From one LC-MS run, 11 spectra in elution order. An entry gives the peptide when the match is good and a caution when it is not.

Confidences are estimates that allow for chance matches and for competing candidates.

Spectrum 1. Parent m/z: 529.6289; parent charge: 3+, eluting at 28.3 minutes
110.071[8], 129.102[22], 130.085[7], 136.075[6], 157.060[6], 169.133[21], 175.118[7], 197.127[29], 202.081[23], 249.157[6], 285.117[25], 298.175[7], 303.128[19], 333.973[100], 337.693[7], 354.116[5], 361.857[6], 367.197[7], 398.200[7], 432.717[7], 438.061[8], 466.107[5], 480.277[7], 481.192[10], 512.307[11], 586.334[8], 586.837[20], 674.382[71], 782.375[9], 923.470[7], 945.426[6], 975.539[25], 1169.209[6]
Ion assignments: 674.382 -> y6, 337.693 -> y6++, 975.539 -> y9 +TSI, 586.334 -> y11++ +PV, 202.081 -> b2 +SN, 303.128 -> b3 +T, 129.102 -> y1-H2O, 130.085 -> y1-NH3, 285.117 -> b3-H2O, 398.200 -> b4-H2O, 298.175 -> internal PVT
ID: SNTIPVTSIPSTNKK 90%
Precursor mass error: -1.7 ppm
Backbone bonds with an ion: 5 of 14

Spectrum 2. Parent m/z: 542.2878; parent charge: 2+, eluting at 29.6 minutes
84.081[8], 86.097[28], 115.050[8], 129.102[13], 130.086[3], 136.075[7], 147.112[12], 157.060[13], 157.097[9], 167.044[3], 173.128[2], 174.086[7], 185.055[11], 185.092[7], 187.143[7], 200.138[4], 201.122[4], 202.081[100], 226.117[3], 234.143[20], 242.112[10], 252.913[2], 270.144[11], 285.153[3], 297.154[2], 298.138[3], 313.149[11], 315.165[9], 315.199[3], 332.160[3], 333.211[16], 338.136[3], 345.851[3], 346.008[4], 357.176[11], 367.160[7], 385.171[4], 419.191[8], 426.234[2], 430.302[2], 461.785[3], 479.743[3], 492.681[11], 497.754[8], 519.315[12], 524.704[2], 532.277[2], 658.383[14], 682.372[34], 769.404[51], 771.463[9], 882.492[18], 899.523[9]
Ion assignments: 147.112 -> y1 +K, 234.143 -> y2 +S, 333.211 -> y3 +V, 519.315 -> y5 +SV, 682.372 -> y6 +Y, 769.404 -> y7 +S, 882.492 -> y8 +L, 202.081 -> b2 +SN, 315.165 -> b3 +L, 129.102 -> y1-H2O, 130.086 -> y1-NH3, 315.199 -> y3-H2O, 185.055 -> b2-NH3, 297.154 -> b3-H2O, 298.138 -> b3-NH3, 385.171 -> b4-NH3, 174.086 -> a2, 173.128 -> internal LS-CO, 201.122 -> internal LS, 338.136 -> internal SYS, 84.081 -> imm K-NH3, 86.097 -> imm L/I, 136.075 -> imm Y
ID: SNLSYSVVSK 99%
Precursor mass error: +0.2 ppm
Backbone bonds with an ion: 7 of 9
Further peaks fit a co-eluting peptide: SPGAIGGNAVLK, charge 2, m/z 542.31; its peaks: 185.092 -> b2, 242.112 -> b3, 313.149 -> b4, 426.234 -> b5, 430.302 -> y4, 658.383 -> y7, 771.463 -> y8, 899.523 -> y10

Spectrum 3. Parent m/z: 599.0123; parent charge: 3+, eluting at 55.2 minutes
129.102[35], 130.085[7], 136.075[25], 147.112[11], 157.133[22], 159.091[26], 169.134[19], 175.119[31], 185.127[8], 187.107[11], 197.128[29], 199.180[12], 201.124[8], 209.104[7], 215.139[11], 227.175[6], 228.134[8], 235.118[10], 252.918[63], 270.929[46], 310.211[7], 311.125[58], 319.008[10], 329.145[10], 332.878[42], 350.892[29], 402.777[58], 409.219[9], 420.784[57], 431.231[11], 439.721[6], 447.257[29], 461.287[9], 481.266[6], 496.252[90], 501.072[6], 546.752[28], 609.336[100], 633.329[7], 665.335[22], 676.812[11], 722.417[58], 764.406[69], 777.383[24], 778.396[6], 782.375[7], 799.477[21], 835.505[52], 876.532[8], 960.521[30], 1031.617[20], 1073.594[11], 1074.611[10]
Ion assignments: 175.119 -> y1 +R, 409.219 -> y3 +YA, 496.252 -> y4 +S, 609.336 -> y5 +L, 722.417 -> y6 +I, 835.505 -> y7 +L, 1031.617 -> y9 +PV, 228.134 -> b2 +IN, 665.335 -> b6, 764.406 -> b7 +V, 431.231 -> b8++ +P, 960.521 -> b9 +V, 1073.594 -> b10 +L, 169.134 -> internal VP-CO, 197.128 -> internal VP, 199.180 -> internal LI-CO, 201.124 -> internal LS, 209.104 -> internal AH, 227.175 -> internal LI, 310.211 -> internal PVL, 136.075 -> imm Y
ID: INAHTQVPVLILSYAR 99%
Precursor mass error: -0.1 ppm
Backbone bonds with an ion: 10 of 15

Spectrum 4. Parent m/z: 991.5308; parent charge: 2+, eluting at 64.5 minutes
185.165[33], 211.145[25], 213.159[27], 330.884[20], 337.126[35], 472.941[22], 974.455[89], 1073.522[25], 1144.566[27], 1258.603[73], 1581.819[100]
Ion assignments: 974.455 -> y8, 1073.522 -> y9 +V, 1144.566 -> y10 +A, 1258.603 -> y11 +N, 1581.819 -> y14 +PII, 213.159 -> b2 +VI, 185.165 -> a2, 211.145 -> internal PI
ID: VISTPIINAVLVNDNDER 90%
Precursor mass error: -0.5 ppm
Backbone bonds with an ion: 6 of 17

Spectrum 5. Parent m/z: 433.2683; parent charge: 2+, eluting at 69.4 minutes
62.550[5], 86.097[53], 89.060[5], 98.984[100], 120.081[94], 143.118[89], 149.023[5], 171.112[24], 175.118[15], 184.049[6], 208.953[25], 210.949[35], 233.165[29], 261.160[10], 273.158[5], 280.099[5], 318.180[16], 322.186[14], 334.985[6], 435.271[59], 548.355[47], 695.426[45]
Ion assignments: 175.118 -> y1 +R, 322.186 -> y2 +F, 435.271 -> y3 +L, 548.355 -> y4 +L, 695.426 -> y5 +F, 171.112 -> b2 +GL, 318.180 -> b3 +F, 143.118 -> a2, 233.165 -> internal LF-CO, 261.160 -> internal LF, 86.097 -> imm L/I, 120.081 -> imm F
ID: GLFLLFR 99%
Precursor mass error: -0.1 ppm
Backbone bonds with an ion: 5 of 6

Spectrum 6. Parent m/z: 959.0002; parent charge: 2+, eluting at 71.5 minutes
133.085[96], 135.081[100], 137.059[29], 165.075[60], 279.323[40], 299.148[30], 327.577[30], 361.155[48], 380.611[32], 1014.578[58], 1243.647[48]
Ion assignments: 1014.578 -> y9, 1243.647 -> y12 +GGD, 361.155 -> b3 +M[Oxidation]VN
ID: M[Oxidation]VNLSLGGDPNLILASMR 60%

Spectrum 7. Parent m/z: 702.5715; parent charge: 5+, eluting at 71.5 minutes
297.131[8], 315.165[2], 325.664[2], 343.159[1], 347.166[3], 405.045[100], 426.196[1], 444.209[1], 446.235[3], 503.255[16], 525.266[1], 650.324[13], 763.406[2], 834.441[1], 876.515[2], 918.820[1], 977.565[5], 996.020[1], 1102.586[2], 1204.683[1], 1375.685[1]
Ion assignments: 347.166 -> y3 +GDR, 446.235 -> y4 +V, 503.255 -> y5 +G, 650.324 -> y6 +F, 325.664 -> y6++, 763.406 -> y7 +L, 834.441 -> y8 +A, 1375.685 -> y13, 343.159 -> b3 +LDN, 444.209 -> b4 +T, 426.196 -> b4-H2O, 525.266 -> b5-H2O, 315.165 -> a3
ID: LDNTVNVTGLAHITEIADKKPEDLSALFGVGDR 90%
Precursor mass error: +0.1 ppm
Backbone bonds with an ion: 9 of 32

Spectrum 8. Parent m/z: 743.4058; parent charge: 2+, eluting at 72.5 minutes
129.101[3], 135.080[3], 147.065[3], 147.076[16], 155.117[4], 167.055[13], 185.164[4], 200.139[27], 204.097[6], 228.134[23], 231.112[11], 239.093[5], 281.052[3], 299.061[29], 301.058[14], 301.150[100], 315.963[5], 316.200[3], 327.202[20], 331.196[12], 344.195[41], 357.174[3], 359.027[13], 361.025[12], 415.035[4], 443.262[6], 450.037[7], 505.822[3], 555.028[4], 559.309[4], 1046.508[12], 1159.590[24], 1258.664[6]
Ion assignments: 331.196 -> y3 +PSK, 559.309 -> y5 +LD, 1046.508 -> y9, 1159.590 -> y10 +L, 1258.664 -> y11 +V, 228.134 -> b2 +NL, 327.202 -> b3 +V, 129.101 -> y1-H2O, 200.139 -> a2, 357.174 -> internal QLD
ID: NLVLDMIQLDPSK 90%
Precursor mass error: +4.2 ppm
Backbone bonds with an ion: 5 of 12

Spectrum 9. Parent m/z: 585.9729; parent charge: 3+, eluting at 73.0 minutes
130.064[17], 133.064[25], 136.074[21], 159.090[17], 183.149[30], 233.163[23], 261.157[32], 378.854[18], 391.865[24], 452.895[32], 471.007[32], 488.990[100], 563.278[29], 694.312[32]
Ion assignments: 563.278 -> y5, 694.312 -> y6 +M, 261.157 -> b2 +IF, 233.163 -> a2, 136.074 -> imm Y
ID: IFLPIYDSLMSSQNK 60%

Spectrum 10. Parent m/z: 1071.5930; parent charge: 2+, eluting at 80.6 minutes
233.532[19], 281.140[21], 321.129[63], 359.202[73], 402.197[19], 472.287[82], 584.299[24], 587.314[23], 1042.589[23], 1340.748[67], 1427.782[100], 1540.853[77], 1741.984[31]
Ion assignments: 359.202 -> y3 +PSR, 472.287 -> y4 +L, 587.314 -> y5 +D, 1042.589 -> y9, 1340.748 -> y12 +GQL, 1427.782 -> y13 +S, 1540.853 -> y14 +L, 402.197 -> b4, 584.299 -> b6-H2O
ID: TSNVSILSGQLQTLLDLPSR 90%
Precursor mass error: +1.0 ppm
Backbone bonds with an ion: 8 of 19

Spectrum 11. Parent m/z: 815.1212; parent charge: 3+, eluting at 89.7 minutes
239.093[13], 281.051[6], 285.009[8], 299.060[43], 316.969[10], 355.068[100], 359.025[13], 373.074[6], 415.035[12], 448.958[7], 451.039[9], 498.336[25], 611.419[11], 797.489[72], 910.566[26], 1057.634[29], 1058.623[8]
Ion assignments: 498.336 -> y4, 611.419 -> y5 +L, 797.489 -> y7 +GE, 910.566 -> y8 +L, 1057.634 -> y9 +F
ID: ILDSSVLQSENSLFLGELPLLR 60%

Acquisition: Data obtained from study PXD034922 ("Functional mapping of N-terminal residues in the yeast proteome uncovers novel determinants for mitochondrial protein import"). The sample originates from Saccharomyces cerevisiae. The sample: strain: BY4741; material: cells; genotype: NAT3-protein A tagged; treatment: bait Nat3p (NatB); extract: IgG affinity purification of translating ribosomes (sel-TRAP). The protease used was trypsin. Acquisition details: instrument Q Exactive, fragmentation HCD.